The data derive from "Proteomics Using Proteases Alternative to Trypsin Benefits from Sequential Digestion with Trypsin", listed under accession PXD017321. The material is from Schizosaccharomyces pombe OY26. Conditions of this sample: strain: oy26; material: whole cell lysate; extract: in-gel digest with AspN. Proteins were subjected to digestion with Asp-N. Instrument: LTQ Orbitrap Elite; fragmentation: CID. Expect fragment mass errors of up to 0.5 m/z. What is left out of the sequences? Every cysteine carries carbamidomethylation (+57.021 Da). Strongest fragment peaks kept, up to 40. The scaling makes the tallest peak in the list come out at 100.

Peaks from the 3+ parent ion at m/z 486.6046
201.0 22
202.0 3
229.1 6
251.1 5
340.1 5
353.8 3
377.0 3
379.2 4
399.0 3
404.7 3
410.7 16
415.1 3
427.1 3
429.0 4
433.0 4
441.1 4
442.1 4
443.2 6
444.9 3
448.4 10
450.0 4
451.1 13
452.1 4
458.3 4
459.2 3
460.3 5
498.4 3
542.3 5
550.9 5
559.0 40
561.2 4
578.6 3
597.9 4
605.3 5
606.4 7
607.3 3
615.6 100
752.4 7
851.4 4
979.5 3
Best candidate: DIIHKVFEKLSE
Confidence in the match: 99%
Elemental formula: C67H108N16O20
Calculated mass: 1456.7926 Da
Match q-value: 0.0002
Protein: Probable lysophospholipase 3 (plb3, O13857)
Location: 381-392
Measured neutral mass: 1456.792 Da
Order not shown by the fragments: E8-E12
Assignments: {"201.0": "a2", "229.1": "b2", "353.8": "b6^2", "377.0": "y6^2", "410.7": "y10^3", "448.4": "y11^3", "451.1": "a4", "458.3": "y4-H2O", "559.0": "y9^2", "605.3": "y5", "615.6": "y10^2", "752.4": "y6", "851.4": "y7", "979.5": "y8"}